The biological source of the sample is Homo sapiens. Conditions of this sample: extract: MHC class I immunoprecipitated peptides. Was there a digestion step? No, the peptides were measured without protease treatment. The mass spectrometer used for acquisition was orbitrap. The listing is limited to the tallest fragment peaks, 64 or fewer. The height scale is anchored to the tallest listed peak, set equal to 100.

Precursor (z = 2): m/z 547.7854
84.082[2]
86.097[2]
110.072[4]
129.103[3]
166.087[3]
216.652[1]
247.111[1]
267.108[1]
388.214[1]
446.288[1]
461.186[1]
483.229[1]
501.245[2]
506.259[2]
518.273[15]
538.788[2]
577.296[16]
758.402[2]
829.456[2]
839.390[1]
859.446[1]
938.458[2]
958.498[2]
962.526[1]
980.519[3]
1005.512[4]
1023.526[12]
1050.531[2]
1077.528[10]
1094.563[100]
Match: RVFDTRTEA - very strong
Modified residues: none
Formula: C46H75N15O16
Calculated monoisotopic mass: 1093.5516 Da
Error: +4.2 ppm
Cleavages seen: 5 of 8
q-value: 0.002
Protein: Kelch domain-containing protein 3 (KLHDC3, Q9BQ90)
Protein positions: 217-225
Taxon: Homo sapiens
Precursor neutral mass: 1093.556 Da
Peaks accounted for:
388.214,b6++
501.245,b4-NH3
518.273,b4
577.296,y5
758.402,b6-NH3
839.390,y7
859.446,b7-NH3
938.458,y8
1005.512,b8
1094.563,precursor